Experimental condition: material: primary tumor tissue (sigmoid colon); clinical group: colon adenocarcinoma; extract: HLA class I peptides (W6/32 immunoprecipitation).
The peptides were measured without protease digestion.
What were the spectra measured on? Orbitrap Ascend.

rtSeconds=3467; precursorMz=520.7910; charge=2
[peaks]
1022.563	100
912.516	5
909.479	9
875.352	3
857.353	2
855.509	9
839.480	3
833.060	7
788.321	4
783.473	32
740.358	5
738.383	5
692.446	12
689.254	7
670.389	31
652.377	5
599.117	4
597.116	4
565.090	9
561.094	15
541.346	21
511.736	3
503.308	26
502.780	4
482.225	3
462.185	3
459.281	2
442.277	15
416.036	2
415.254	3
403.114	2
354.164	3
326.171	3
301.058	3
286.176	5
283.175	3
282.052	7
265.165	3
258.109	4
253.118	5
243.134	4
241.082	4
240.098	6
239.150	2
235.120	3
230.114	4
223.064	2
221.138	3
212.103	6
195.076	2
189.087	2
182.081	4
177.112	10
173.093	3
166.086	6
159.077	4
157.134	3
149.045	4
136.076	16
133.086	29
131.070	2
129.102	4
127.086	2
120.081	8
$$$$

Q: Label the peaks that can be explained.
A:
286.18 → y(3) +PGI
442.28 → y(4) +R
541.35 → y(5) +V
670.39 → y(6) +E
783.47 → y(7) +I
912.52 → y(8) +E
258.11 → b(2) +QE
909.48 → b(8)
652.38 → y(6)-H2O
240.10 → b(2)-H2O
241.08 → b(2)-NH3
354.16 → b(3)-NH3
482.23 → b(4)-H2O
738.38 → b(6)-NH3
230.11 → a(2)

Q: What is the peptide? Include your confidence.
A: QEIEVRPGI, confident

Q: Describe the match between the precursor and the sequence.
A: The computed m/z is 520.7904; the error is therefore +1.2 ppm.